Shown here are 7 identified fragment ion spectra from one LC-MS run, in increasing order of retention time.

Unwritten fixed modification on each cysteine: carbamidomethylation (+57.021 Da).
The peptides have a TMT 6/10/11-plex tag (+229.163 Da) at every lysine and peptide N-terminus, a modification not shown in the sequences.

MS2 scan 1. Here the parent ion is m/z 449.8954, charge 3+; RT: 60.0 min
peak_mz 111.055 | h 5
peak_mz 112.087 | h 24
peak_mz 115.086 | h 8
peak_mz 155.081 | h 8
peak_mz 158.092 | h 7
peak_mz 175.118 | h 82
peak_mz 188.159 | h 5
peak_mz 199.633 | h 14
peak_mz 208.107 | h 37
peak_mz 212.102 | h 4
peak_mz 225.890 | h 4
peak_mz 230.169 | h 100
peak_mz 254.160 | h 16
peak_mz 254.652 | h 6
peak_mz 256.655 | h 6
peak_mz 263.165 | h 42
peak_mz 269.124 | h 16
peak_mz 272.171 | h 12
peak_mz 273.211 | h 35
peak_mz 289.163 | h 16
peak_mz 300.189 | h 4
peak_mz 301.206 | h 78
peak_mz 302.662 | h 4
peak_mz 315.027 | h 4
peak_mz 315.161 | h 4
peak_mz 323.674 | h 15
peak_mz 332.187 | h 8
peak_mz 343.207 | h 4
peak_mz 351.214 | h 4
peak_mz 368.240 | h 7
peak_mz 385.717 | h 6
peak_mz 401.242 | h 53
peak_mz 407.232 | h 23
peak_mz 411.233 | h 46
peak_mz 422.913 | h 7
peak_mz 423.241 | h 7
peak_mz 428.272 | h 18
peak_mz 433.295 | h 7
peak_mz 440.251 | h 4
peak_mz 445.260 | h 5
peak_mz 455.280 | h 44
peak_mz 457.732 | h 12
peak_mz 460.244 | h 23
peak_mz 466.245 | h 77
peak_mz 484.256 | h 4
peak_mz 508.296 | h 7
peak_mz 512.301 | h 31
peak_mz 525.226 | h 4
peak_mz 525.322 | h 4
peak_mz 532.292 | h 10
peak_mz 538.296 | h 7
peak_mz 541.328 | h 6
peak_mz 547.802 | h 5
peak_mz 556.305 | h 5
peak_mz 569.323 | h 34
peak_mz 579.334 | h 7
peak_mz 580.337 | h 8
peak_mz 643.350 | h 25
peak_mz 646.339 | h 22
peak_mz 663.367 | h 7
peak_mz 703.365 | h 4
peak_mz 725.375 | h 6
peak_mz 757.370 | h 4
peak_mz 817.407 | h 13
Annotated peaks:
175.118 → y1
428.272 → y3
525.322 → y4
263.165 → y4 2+
301.206 → b1
455.280 → b3
512.301 → b4
569.323 → b5
158.092 → y1-NH3
508.296 → y4-NH3
254.652 → y4-NH3 2+
725.375 → b7-H3PO4
538.296 → b10-H3PO4 2+
273.211 → a1
541.328 → a5
212.102 → internal PGG
269.124 → internal PGGG
351.214 → internal PPR
112.087 → imm(R-NH3)
230.169 → whole tag
Possible sequences:
1) APGGGSS[Phospho]PPRR | 85%
2) APGGGS[Phospho]SPPRR | 10%
Localization is not certain.

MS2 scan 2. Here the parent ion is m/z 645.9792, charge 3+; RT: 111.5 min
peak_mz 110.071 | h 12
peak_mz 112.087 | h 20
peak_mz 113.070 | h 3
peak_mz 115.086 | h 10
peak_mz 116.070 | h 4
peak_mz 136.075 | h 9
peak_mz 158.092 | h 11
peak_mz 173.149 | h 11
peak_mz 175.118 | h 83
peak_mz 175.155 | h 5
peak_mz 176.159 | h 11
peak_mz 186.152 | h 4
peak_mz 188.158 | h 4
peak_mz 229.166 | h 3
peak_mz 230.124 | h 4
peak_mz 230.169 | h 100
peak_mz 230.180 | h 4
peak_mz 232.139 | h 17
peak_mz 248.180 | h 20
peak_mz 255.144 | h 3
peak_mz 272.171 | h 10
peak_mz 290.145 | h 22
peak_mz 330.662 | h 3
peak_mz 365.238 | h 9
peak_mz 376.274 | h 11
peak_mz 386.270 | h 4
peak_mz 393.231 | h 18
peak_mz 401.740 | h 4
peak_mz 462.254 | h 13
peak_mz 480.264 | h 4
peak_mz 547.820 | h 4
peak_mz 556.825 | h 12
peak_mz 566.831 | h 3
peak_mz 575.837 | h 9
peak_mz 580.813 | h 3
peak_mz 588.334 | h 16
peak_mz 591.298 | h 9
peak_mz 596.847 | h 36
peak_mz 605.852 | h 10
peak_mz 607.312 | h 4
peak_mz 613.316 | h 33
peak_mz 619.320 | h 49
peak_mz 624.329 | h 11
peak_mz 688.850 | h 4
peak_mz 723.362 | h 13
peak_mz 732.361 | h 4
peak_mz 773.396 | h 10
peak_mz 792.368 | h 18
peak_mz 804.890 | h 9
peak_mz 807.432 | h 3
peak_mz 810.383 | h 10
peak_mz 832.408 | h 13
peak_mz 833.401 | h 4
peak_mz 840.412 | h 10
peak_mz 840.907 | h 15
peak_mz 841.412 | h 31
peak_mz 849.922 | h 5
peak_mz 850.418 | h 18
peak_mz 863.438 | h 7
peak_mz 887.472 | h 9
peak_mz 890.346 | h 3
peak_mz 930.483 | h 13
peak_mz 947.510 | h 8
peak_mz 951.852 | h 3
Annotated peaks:
175.118 → y1
290.145 → y2
947.510 → y7
580.813 → y10 2+
624.329 → y11 2+
688.850 → y12 2+
393.231 → b1
890.346 → b6
158.092 → y1-NH3
930.483 → y7-NH3
723.362 → y13-H3PO4 2+
462.254 → b2-H3PO4
591.298 → b3-H3PO4
792.368 → b6-H3PO4
365.238 → a1
613.316 → precursor-H3PO4 3+
112.087 → imm(R-NH3)
136.075 → imm(Y)
230.169 → whole tag
Possible sequences:
1) YS[Phospho]ESGGVGGGKEDR | 90%
2) YSES[Phospho]GGVGGGKEDR | 10%
Localization is not certain.

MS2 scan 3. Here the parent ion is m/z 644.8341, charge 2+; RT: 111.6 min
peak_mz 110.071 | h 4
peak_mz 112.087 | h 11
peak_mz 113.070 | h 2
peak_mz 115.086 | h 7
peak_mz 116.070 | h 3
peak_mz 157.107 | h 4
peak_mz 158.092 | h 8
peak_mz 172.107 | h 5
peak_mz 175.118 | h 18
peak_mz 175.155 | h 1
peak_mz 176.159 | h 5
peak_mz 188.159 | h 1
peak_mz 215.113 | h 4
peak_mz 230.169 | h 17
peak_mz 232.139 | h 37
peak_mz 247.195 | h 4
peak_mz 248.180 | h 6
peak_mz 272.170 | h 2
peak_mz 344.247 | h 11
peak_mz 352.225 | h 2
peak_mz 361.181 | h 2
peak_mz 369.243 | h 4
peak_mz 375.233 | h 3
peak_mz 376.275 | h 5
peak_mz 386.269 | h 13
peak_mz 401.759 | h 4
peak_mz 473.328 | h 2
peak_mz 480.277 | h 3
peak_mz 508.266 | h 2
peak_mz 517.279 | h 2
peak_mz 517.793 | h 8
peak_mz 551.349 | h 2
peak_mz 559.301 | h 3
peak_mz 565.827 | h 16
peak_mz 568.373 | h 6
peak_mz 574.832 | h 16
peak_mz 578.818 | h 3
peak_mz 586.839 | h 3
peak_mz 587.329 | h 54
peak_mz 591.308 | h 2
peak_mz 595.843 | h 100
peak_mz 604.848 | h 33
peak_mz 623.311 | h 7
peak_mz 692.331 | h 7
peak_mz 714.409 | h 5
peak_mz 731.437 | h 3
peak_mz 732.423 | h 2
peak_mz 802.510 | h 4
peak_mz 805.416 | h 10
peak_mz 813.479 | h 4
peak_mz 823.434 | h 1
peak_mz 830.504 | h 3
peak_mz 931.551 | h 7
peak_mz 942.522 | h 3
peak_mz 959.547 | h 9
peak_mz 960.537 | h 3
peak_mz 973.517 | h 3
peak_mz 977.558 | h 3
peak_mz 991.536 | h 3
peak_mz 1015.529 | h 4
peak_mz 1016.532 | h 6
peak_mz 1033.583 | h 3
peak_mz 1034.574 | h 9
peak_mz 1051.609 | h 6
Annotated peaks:
175.118 → y1
232.139 → y2
361.181 → y3
623.311 → y5
386.269 → b1
157.107 → y1-H2O
158.092 → y1-NH3
215.113 → y2-NH3
692.331 → y6-H3PO4
805.416 → y7-H3PO4
568.373 → b3-H3PO4
731.437 → b4-H3PO4
830.504 → b5-H3PO4
959.547 → b6-H3PO4
480.277 → b6-H3PO4 2+
595.843 → precursor-H3PO4 2+
112.087 → imm(R-NH3)
230.169 → whole tag
Possible sequences:
1) RIS[Phospho]YVEGR | 99%

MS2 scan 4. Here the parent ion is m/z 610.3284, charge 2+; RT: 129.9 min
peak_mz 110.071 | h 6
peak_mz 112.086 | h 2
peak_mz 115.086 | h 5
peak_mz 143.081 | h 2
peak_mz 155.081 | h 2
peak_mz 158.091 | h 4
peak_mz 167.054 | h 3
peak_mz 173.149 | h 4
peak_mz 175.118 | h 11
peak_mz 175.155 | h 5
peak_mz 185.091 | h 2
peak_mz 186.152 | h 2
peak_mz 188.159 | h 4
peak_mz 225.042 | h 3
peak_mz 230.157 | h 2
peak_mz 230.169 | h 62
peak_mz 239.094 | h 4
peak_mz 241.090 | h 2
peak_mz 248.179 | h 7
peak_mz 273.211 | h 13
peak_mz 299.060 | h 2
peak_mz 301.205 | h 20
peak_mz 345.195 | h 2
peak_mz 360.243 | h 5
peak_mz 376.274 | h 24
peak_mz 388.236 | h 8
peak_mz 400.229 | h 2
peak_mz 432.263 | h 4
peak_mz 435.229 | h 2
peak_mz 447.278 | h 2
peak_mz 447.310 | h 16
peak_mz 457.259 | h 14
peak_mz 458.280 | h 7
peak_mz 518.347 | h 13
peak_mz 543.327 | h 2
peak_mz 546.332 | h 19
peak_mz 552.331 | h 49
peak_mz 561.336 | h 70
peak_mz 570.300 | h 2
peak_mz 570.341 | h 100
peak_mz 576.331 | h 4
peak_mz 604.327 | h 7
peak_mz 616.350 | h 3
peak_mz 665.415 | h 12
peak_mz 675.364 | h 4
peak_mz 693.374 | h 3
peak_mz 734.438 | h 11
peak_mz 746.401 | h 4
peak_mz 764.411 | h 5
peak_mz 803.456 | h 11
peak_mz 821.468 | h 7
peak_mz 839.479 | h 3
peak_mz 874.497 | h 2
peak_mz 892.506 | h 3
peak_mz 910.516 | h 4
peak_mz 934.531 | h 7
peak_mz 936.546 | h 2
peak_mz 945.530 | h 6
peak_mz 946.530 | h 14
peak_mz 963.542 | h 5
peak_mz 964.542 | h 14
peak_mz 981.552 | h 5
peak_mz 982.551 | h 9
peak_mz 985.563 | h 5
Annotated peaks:
376.274 → y1
447.310 → y2
518.347 → y3
665.415 → y4
301.205 → b1
388.236 → b2
734.438 → y5-H3PO4
821.468 → y6-H3PO4
457.259 → b3-H3PO4
604.327 → b4-H3PO4
675.364 → b5-H3PO4
746.401 → b6-H3PO4
273.211 → a1
360.243 → a2
561.336 → precursor-H3PO4 2+
230.169 → whole tag
Possible sequences:
1) ASS[Phospho]FAAK | 99%

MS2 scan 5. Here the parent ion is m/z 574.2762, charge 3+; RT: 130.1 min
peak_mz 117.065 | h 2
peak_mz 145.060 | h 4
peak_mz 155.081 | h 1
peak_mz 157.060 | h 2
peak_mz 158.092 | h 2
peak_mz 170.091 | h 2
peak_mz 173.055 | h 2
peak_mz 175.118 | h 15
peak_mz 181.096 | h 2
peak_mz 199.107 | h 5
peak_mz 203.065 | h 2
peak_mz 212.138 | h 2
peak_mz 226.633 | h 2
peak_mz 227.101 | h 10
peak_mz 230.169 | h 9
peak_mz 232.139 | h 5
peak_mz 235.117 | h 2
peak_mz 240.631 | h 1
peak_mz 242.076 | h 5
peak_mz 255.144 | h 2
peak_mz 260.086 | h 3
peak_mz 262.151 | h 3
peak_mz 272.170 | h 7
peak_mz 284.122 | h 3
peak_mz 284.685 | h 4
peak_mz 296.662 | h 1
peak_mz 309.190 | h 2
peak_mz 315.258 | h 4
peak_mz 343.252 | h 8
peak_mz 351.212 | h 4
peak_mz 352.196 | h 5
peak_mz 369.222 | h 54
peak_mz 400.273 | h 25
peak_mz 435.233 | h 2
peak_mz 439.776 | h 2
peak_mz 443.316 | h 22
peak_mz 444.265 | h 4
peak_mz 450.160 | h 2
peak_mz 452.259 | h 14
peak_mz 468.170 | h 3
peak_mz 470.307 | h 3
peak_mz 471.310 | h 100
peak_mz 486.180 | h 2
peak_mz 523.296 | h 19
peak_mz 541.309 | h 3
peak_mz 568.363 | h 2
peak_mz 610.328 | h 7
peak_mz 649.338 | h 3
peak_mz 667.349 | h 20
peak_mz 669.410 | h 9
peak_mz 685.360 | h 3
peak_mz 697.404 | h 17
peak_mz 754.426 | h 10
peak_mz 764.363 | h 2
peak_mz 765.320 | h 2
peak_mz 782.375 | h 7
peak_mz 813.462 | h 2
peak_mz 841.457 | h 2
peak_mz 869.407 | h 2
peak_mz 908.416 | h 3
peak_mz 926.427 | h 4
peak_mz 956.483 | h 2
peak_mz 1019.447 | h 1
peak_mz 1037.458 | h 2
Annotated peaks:
175.118 → y1
272.170 → y2
369.222 → y3
765.320 → y7
343.252 → b1
400.273 → b2
471.310 → b3
568.363 → b4
697.404 → b5
754.426 → b6
841.457 → b7
956.483 → b8
158.092 → y1-NH3
255.144 → y2-NH3
351.212 → y3-H2O
352.196 → y3-NH3
452.259 → y4-H3PO4
226.633 → y4-H3PO4 2+
523.296 → y5-H3PO4
262.151 → y5-H3PO4 2+
610.328 → y6-H3PO4
667.349 → y7-H3PO4
782.375 → y8-H3PO4
869.407 → y9-H3PO4
926.427 → y10-H3PO4
315.258 → a1
443.316 → a3
669.410 → a5
813.462 → a7
117.065 → internal GS-CO
145.060 → internal GS
173.055 → internal DG
199.107 → internal PE-CO
203.065 → internal SD
227.101 → internal PE
242.076 → internal GSD-H2O
260.086 → internal GSD
284.122 → internal PEG
486.180 → internal PEGSD
230.169 → whole tag
Possible sequences:
1) LGAPEGSDGSAT[Phospho]PPR | 98%

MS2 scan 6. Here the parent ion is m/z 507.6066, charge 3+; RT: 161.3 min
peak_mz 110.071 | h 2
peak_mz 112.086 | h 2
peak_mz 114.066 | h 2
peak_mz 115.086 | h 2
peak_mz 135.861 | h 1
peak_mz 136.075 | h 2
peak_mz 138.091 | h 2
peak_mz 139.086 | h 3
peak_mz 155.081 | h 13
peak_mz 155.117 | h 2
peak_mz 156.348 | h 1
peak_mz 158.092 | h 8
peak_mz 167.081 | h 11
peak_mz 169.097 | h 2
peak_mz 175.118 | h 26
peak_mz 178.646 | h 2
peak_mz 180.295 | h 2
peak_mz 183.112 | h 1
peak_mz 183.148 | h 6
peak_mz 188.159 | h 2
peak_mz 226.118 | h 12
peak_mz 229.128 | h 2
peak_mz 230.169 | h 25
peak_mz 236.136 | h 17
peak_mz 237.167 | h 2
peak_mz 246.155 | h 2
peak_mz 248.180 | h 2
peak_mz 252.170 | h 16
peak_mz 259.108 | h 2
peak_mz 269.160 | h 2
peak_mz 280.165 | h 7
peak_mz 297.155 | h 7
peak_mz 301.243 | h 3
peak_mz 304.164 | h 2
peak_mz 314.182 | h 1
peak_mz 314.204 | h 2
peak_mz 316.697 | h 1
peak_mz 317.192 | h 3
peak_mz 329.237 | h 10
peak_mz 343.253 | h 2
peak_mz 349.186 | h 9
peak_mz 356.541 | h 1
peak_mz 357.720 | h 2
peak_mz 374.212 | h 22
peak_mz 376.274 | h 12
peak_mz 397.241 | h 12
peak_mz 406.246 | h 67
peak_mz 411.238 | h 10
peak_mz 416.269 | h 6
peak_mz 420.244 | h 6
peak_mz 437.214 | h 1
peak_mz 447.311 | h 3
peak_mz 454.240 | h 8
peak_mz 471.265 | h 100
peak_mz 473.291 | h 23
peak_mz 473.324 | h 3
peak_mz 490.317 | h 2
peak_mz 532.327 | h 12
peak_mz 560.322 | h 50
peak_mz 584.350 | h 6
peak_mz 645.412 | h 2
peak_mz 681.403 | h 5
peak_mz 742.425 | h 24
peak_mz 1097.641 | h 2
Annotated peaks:
175.118 → y1
246.155 → y2
317.192 → y3
374.212 → y4
471.265 → y5
236.136 → y5 2+
584.350 → y6
681.403 → y7
329.237 → b1
416.269 → b2
473.291 → b3
560.322 → b4
158.092 → y1-NH3
229.128 → y2-NH3
454.240 → y5-NH3
742.425 → b6-H3PO4
301.243 → a1
532.327 → a4
155.081 → internal PG
226.118 → internal PGA
297.155 → internal PGAA
112.086 → imm(R-NH3)
230.169 → whole tag
Possible sequences:
1) VSGSIS[Phospho]PLPGAAR | 99%

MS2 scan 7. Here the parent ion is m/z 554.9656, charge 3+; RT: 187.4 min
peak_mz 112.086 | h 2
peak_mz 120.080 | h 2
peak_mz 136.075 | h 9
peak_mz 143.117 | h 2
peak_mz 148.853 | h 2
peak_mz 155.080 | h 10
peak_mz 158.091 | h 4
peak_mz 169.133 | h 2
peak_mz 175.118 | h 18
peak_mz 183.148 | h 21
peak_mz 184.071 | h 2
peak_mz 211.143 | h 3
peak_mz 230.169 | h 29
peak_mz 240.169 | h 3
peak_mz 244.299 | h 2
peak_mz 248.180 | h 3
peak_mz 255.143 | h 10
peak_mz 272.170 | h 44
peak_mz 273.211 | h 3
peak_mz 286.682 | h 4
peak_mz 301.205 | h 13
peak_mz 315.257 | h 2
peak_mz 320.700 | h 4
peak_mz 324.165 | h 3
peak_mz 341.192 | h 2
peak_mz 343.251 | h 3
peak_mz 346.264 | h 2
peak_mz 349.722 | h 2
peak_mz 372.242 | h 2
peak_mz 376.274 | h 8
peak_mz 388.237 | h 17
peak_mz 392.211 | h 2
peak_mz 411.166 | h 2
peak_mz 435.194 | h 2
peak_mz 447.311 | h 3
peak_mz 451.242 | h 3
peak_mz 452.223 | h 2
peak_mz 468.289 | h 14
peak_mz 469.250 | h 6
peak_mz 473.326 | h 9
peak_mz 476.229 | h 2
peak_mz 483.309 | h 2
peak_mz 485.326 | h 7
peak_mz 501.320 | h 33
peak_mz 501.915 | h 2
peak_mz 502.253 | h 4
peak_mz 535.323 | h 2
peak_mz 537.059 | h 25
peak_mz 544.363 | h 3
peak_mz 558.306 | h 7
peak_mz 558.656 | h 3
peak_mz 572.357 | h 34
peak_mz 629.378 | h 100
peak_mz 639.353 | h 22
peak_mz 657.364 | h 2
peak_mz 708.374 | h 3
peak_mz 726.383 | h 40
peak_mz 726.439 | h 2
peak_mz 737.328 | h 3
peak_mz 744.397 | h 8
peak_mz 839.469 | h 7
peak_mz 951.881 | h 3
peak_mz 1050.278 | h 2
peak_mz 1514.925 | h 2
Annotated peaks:
175.118 → y1
272.170 → y2
737.328 → y6
301.205 → b1
388.237 → b2
501.320 → b3
572.357 → b4
629.378 → b5
158.091 → y1-NH3
255.143 → y2-NH3
341.192 → y3-H3PO4
469.250 → y4-H3PO4
639.353 → y6-H3PO4
726.383 → y7-H3PO4
839.469 → y8-H3PO4
483.309 → b3-H2O
273.211 → a1
473.326 → a3
544.363 → a4
155.080 → internal GP
183.148 → internal PI-CO
211.143 → internal PI
112.086 → imm(R-NH3)
230.169 → whole tag
Possible sequences:
1) ASLAGPISGLQS[Phospho]PR | 99%

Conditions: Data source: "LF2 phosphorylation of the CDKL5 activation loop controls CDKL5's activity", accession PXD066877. The sample was obtained from Chlamydomonas reinhardtii. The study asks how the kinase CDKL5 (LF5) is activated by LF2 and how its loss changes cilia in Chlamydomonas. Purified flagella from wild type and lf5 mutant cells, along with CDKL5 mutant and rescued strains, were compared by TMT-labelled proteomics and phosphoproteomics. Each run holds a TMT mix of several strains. Sample conditions: method: TMT 6-plex, Q Exactive Plus. Digested with trypsin. Peptides were fragmented with HCD.